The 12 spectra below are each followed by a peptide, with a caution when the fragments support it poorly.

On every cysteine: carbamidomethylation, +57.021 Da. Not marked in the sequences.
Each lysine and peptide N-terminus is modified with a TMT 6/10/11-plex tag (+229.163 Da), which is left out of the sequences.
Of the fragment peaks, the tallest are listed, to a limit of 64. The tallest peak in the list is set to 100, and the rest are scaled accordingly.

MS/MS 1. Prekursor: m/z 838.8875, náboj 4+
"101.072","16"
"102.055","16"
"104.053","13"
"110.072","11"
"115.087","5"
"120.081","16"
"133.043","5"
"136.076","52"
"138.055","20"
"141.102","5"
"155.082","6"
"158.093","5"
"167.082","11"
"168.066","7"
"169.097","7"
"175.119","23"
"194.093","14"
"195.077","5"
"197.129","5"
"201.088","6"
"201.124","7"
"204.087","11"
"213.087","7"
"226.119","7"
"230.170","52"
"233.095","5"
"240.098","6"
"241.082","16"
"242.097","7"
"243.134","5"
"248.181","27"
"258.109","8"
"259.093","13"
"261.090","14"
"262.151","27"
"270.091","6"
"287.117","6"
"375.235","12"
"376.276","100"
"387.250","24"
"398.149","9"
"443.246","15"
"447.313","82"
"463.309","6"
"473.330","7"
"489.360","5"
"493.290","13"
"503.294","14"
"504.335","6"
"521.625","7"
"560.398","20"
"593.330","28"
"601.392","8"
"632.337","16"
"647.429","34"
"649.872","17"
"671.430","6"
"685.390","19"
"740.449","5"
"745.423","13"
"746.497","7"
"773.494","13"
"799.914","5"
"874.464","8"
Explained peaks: none made
Interpretation: not identified

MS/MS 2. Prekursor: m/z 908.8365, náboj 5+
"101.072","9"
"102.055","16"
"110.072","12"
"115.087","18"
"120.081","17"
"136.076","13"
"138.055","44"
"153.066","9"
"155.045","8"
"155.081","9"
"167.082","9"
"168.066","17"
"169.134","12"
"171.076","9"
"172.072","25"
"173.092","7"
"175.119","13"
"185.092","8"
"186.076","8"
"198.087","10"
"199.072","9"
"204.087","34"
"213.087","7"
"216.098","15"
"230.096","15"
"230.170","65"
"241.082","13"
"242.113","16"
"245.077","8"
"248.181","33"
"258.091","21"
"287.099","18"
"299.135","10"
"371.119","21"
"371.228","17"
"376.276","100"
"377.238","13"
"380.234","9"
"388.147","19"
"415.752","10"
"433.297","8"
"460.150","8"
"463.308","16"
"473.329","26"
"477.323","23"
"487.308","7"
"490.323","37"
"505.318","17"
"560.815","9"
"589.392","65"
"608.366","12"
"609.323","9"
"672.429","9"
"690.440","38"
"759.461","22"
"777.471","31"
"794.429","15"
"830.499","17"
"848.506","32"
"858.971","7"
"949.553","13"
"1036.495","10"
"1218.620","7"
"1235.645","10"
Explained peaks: none made
Interpretation: no confident match

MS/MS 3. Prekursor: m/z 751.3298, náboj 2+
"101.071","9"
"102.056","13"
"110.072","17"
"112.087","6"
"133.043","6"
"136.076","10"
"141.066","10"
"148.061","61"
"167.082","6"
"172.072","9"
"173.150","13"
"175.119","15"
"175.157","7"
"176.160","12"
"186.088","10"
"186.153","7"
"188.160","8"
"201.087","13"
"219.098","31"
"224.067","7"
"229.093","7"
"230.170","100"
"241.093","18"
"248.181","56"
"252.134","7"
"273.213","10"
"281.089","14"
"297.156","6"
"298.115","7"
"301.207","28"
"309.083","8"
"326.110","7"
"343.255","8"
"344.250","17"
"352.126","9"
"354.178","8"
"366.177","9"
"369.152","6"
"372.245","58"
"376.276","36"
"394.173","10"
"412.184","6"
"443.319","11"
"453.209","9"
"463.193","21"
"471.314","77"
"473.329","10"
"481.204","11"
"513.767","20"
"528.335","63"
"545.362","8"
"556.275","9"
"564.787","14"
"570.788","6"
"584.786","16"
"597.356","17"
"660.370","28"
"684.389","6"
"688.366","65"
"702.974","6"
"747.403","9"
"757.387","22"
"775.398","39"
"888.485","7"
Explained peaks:
148.06 → y1
219.10 → y2
301.21 → b1
372.25 → b2
471.31 → b3
528.34 → b4
688.37 → b5
775.40 → b6
888.49 → b7
201.09 → y2-H2O
757.39 → b6-H2O
273.21 → a1
344.25 → a2
443.32 → a3
660.37 → a5
747.40 → a6
172.07 → int. NG
186.09 → int. GGA
229.09 → int. NGG
281.09 → int. LS(ph)
102.06 → Imm-E
133.04 → Imm-C(cam)
230.17 → intact tag
Interpretation: AAVGCSLS(ph)NGGAE
Assignment confidence: secure, 99%
Chemical formula: C54[13C]4H98N16[15N]O25PS
Bonds covered: 9 of 12
Protein's organism: Homo sapiens
Stretches of unproven order: S8-G11

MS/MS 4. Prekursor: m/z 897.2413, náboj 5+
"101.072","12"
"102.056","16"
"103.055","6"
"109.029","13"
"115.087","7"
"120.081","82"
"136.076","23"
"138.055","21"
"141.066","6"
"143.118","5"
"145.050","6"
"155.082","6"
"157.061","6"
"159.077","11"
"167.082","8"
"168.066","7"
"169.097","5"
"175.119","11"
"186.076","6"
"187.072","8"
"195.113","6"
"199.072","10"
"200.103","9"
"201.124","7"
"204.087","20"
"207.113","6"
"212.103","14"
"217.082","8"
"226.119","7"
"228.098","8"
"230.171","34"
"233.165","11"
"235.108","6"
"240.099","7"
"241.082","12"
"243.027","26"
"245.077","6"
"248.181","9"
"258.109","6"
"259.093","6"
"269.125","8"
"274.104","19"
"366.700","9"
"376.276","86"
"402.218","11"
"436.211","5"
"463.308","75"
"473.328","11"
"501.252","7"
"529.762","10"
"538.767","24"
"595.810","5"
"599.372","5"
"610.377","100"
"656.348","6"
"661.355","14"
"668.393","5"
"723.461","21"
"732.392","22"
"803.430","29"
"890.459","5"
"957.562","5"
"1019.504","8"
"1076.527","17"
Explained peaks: none made
Interpretation: unassigned

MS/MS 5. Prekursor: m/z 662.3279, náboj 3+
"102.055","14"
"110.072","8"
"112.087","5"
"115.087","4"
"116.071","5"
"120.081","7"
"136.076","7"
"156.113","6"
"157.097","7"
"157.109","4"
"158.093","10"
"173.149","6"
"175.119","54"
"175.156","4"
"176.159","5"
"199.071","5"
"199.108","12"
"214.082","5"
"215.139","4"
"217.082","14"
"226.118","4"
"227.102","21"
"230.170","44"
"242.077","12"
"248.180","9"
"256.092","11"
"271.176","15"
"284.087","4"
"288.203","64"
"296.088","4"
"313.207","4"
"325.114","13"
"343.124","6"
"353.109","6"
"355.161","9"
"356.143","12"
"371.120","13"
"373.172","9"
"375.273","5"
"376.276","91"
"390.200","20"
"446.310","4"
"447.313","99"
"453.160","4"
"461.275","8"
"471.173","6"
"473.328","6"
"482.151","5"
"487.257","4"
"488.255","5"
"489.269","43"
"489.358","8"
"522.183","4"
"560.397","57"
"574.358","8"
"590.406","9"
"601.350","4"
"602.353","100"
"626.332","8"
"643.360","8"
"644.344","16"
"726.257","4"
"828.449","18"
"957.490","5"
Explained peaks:
376.28 → y1
447.31 → y2
560.40 → y3
390.20 → b1
489.27 → b2
602.35 → b3
828.45 → b5
957.49 → b6
461.28 → a2
574.36 → a3
199.11 → int. PE-CO
227.10 → int. PE
356.14 → int. PEE
471.17 → int. PEED
102.06 → Imm-E
230.17 → intact tag
Interpretation: CVLPEEDS(ph)GELAK
Assignment confidence: secure, 99%
Chemical formula: C76[13C]8H140N17[15N]2O31PS
Bonds covered: 8 of 12
Protein's organism: Homo sapiens
Stretches of unproven order: P4-E5, D7-E10

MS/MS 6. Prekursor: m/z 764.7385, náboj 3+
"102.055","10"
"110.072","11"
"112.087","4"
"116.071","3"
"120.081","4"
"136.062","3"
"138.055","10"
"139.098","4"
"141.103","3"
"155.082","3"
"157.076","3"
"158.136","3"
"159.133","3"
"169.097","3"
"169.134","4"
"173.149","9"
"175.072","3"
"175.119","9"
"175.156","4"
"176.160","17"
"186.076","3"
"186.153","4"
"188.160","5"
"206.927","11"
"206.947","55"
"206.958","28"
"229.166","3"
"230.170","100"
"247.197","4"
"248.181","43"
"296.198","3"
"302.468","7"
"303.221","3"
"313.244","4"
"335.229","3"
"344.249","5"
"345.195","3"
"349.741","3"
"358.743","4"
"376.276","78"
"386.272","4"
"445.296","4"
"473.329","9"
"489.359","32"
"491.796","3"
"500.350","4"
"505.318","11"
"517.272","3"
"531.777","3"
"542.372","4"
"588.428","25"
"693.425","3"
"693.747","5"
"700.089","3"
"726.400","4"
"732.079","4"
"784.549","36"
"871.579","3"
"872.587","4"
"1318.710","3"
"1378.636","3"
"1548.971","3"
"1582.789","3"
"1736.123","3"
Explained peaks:
376.28 → y1
489.36 → y2
588.43 → y3
344.25 → y4(2+)
784.55 → y5
871.58 → y6
386.27 → b1
542.37 → b2
349.74 → b3(2+)
491.80 → b6-H3PO4(2+)
531.78 → b6-H2O(2+)
732.08 → parent-H3PO4(3+)
296.20 → int. PVV
112.09 → Imm-R-NH3
230.17 → intact tag
Interpretation: RRRTNS(ph)SSS(ph)SPVVLK
Assignment confidence: outside chance, 20%
Other possibilities: RRRTNS(ph)S(ph)SSSPVVLK - outside chance, 20%; RRRTNS(ph)SS(ph)SSPVVLK - outside chance, 15%; RRRTNS(ph)SSSS(ph)PVVLK - outside chance, 10%
The doubt is over which residue is modified.

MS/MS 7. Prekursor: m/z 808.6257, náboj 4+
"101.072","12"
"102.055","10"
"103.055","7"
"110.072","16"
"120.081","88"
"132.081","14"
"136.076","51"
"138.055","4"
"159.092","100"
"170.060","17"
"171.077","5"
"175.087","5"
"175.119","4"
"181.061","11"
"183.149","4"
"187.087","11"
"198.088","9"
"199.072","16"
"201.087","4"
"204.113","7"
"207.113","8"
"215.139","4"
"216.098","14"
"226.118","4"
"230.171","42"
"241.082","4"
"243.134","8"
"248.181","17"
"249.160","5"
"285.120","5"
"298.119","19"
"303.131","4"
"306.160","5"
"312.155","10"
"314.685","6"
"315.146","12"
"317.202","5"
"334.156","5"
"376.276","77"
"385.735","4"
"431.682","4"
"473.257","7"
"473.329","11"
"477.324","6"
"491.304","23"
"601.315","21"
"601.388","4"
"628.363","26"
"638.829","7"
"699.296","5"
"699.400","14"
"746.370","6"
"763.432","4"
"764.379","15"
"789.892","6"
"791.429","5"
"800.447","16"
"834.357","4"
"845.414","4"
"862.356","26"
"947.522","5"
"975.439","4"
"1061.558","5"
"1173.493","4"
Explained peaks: none made
Interpretation: unassigned

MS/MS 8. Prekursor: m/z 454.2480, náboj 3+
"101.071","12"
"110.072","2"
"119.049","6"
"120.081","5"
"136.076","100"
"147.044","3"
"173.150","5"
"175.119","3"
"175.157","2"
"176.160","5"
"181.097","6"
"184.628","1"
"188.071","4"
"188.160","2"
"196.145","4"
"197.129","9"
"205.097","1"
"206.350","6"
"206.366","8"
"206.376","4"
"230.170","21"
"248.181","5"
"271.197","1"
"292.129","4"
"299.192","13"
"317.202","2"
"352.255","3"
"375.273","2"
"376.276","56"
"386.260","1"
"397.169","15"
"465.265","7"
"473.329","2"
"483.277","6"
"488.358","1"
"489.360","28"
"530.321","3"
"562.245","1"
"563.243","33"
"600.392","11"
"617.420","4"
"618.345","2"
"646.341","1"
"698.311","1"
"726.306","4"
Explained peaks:
376.28 → y1
489.36 → y2
617.42 → y3
397.17 → b1
600.39 → y3-NH3
483.28 → b3-H3PO4
563.24 → b3-H2O
646.34 → b4-H3PO4
726.31 → b4-H2O
292.13 → int. YQ
101.07 → Imm-Q
136.08 → Imm-Y
230.17 → intact tag
Interpretation: S(ph)PSYQIK
Assignment confidence: secure, 99%
Chemical formula: C53[13C]8H100N11[15N]2O19P
Bonds covered: 4 of 6
Protein's organism: Homo sapiens
Stretches of unproven order: P2-Y4

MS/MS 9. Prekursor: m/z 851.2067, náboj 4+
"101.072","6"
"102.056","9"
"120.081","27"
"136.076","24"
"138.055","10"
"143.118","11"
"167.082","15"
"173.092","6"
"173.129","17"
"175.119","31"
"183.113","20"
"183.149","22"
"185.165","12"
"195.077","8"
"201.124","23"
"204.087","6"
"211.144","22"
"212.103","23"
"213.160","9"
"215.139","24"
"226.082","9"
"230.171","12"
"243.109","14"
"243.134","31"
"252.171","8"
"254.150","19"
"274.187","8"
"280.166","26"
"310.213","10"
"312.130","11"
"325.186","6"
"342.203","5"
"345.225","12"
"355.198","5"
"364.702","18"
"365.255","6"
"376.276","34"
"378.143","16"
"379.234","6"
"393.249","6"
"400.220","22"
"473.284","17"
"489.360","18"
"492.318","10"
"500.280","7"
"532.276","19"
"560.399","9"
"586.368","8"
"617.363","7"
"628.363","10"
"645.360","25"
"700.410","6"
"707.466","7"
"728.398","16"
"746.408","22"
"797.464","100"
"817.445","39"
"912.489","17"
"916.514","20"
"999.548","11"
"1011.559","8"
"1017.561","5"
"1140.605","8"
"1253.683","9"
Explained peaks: none made
Interpretation: no reliable match

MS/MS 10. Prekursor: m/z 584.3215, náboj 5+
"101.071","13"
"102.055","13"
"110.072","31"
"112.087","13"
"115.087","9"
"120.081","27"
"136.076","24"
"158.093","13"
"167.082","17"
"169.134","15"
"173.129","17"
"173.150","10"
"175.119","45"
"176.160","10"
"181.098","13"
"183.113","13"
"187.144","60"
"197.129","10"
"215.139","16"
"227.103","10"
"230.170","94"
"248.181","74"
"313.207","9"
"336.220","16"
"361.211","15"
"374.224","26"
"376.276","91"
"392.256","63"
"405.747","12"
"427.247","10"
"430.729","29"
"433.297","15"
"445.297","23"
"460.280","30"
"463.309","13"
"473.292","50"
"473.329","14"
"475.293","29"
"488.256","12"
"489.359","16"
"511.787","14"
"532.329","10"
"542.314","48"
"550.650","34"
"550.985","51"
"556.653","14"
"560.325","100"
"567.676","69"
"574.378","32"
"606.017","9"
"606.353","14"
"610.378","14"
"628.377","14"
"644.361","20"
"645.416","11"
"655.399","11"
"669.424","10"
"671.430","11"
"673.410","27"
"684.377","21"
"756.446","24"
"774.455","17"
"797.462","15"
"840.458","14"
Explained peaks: none made
Interpretation: no peptide assigned

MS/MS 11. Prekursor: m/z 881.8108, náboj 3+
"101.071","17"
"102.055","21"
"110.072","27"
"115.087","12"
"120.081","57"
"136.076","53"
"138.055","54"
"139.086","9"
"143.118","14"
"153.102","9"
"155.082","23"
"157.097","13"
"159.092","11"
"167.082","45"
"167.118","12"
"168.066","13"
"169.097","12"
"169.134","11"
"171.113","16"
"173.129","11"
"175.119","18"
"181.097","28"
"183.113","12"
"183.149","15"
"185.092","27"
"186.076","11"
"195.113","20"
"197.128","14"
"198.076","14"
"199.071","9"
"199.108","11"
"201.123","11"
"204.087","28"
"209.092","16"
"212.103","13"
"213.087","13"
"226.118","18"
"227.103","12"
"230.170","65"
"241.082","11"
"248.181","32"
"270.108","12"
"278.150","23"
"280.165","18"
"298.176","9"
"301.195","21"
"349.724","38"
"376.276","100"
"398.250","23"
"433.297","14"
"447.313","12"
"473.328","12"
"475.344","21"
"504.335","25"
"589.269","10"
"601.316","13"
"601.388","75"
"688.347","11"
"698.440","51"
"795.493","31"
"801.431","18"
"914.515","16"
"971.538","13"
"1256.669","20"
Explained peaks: none made
Interpretation: none found

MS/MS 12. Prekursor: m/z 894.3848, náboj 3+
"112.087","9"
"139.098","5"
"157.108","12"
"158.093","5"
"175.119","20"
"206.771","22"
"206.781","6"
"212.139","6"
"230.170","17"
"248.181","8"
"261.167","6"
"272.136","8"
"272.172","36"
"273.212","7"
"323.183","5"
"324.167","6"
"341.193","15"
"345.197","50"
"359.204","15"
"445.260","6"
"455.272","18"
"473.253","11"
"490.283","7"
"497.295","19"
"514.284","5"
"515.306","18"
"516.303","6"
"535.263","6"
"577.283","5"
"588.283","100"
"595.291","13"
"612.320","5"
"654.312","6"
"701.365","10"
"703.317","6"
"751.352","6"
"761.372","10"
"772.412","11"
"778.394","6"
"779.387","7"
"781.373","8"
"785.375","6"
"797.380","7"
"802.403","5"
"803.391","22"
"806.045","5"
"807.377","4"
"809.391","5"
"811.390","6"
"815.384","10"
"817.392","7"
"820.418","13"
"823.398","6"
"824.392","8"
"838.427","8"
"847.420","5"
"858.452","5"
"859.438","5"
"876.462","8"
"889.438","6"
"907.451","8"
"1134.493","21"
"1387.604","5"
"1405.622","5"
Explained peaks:
175.12 → y1
272.17 → y2
345.20 → b1
473.25 → b2
588.28 → b3
701.37 → b4
772.41 → b5
859.44 → b6
1134.49 → b8
1405.62 → b10
703.32 → b10(2+)
781.37 → b11(2+)
157.11 → y1-H2O
158.09 → y1-NH3
341.19 → y3-H3PO4
497.30 → y4-H3PO4
612.32 → y5-H3PO4
1387.60 → b10-H2O
445.26 → a2
272.14 → int. DR
112.09 → Imm-R-NH3
230.17 → intact tag
Interpretation: DQDLASCDRDRSS(ph)RDRS(ph)PR
Assignment confidence: outside chance, 35%
Other possibilities: DQDLASCDRDRS(ph)S(ph)RDRSPR - outside chance, 35%; DQDLASCDRDRS(ph)SRDRS(ph)PR - outside chance, 30%
The doubt is over which residue is modified.
Protein's organism: Homo sapiens

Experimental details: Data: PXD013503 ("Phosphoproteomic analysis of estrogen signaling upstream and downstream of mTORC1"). Species sampled: Homo sapiens. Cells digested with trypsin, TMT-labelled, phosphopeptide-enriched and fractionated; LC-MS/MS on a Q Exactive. The data come from Q Exactive.